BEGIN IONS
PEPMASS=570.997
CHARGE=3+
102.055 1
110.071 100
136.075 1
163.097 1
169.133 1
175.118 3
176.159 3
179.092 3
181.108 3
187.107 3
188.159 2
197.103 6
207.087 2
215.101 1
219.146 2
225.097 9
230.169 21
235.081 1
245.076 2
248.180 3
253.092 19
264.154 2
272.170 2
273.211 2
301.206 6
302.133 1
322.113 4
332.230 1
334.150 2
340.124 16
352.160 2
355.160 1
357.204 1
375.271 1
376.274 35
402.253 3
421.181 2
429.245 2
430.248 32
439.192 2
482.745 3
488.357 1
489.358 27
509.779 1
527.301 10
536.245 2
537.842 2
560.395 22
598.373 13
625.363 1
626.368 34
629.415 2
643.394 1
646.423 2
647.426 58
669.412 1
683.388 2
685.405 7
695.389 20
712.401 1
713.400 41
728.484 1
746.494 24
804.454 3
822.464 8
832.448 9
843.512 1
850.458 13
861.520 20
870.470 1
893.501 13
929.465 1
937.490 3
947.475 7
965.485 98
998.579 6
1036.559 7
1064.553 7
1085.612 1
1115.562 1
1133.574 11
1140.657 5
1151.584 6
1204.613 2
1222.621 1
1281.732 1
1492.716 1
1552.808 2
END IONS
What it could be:
1. (tmt)-AEPVSHDVSALK(tmt) (99%)
Modified residues: a TMT 6/10/11-plex tag on the N-terminus and a TMT 6/10/11-plex tag on K12
Formula: C70[13C]8H129N17[15N]2O23
Calculated monoisotopic mass: 1709.9718 Da
Bond coverage: 11 of 11
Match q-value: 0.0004
Protein match: Uncharacterized protein (NEMVEDRAFT_v1g221287, A7T2A4)
Organism: Nematostella vectensis
Order taken from the database: none
Peak annotations:
102.055 → E immonium
110.071 → H immonium
187.107 → int. VS
197.103 → int. SH-CO
207.087 → int. SH-H2O
215.101 → int. DV
225.097 → int. SH
230.169 → whole tag
253.092 → int. HD
273.211 → a1
301.206 → b1
302.133 → int. DVS
322.113 → int. SHD-H2O
340.124 → int. SHD
352.160 → int. HDV
376.274 → y1
402.253 → a2
430.248 → b2
439.192 → int. VSHD
489.358 → y2
527.301 → b3
536.245 → int. PVSHD
560.395 → y3
598.373 → a4
626.368 → b4
629.415 → y4-H2O
647.426 → y4
685.405 → a5
695.389 → b5-H2O
713.400 → b5
728.484 → y5-H2O
746.494 → y5
822.464 → a6
832.448 → b6-H2O
843.512 → y6-H2O
850.458 → b6
861.520 → y6
937.490 → a7
947.475 → b7-H2O
965.485 → b7
998.579 → y7
1036.559 → a8
1064.553 → b8
1085.612 → y8
1133.574 → b9-H2O
1151.584 → b9
1204.613 → b10-H2O
1222.621 → b10
1281.732 → y10

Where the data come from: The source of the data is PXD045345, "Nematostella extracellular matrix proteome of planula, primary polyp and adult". The sample material stems from Nematostella vectensis. Sample conditions: material: decellularized mesoglea (extracellular matrix). Protein cleavage by trypsin. Measurements were performed with Q Exactive as the instrument.